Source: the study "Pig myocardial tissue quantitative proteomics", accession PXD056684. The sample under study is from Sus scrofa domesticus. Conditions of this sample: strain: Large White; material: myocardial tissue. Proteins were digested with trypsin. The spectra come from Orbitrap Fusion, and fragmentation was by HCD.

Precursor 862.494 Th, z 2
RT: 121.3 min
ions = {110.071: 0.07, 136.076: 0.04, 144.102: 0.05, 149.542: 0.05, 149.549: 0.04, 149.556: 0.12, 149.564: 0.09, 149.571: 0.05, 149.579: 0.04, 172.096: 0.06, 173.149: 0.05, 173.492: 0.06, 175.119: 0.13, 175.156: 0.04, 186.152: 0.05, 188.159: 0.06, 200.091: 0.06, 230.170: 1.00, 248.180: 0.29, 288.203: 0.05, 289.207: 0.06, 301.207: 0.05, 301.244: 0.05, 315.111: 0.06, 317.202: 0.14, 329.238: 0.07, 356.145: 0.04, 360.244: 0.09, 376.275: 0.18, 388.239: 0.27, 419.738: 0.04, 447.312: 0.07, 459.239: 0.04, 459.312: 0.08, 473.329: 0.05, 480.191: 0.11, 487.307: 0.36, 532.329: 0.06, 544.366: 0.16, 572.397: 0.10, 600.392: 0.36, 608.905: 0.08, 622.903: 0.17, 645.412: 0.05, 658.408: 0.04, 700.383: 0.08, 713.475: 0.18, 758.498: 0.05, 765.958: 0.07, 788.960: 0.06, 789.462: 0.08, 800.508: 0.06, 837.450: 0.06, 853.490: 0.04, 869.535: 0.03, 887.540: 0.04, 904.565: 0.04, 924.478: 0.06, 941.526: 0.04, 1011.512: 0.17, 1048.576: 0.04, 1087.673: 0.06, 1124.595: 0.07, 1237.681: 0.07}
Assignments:
ion	m/z
y4	480.191
y5	837.450
y6	924.478
y7	1011.512
y8	1124.595
y9	1237.681
b1	317.202
b2	388.239
b3	487.307
b4	600.392
b5	713.475
b6	800.508
b7	887.540
b8(2+)	622.903
b7-H2O	869.535
a1	289.207
a2	360.244
a3	459.312
a4	572.397
precursor-H2O(2+)	853.490
internal-PGC[Carbamidomethyl]	315.111
internal-SSK[TMT6plex]	532.329
internal-ISSK[TMT6plex]	645.412
tag ion	230.170
Likeliest peptide: [TMT6plex]-SAVLISSK[TMT6plex]PGC[Carbamidomethyl]F
Confidence: confident, 99%
Modifications: a TMT 6/10/11-plex tag on the N-terminus, a TMT 6/10/11-plex tag on K8 and carbamidomethylation on C11
Monoisotopic mass: 1722.9744 Da
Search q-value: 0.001
Observed mass: 1722.973 Da
Specificity: one end was not made by the enzyme